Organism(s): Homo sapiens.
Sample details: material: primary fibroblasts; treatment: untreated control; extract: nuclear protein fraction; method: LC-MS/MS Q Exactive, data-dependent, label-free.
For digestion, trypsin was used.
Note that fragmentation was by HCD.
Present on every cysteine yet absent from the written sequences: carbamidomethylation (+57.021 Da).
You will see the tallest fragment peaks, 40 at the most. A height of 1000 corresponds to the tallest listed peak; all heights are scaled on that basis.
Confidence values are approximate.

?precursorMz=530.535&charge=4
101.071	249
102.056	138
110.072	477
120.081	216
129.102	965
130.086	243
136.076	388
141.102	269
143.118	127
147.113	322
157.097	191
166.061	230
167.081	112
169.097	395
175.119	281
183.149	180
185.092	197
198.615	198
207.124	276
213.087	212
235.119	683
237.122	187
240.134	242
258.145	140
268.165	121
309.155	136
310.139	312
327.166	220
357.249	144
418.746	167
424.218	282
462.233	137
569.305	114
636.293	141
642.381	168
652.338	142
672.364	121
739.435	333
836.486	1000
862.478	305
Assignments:
101.071: imm. Q
102.056: a1
110.072: imm. H
129.102: y1-H2O
130.086: y1-NH3
147.113: y1
240.134: b2-H2O
258.145: b2
268.165: internal PAV
310.139: internal PPD
327.166: b3-H2O
357.249: y3
418.746: y8(2+)
424.218: b4-H2O
636.293: b6-H2O
642.381: y6
739.435: y7
836.486: y8
Candidates:
1. EKSPPDQPAVPHPPPSTPIK (confidence 90%)
Mods: none
Calculated mass: 2118.1110 Da
Matched intensity: 53%
Bond coverage: 6 of 19
Protein: Alpha-adducin (ADD1, P35611)
Residues: 598-617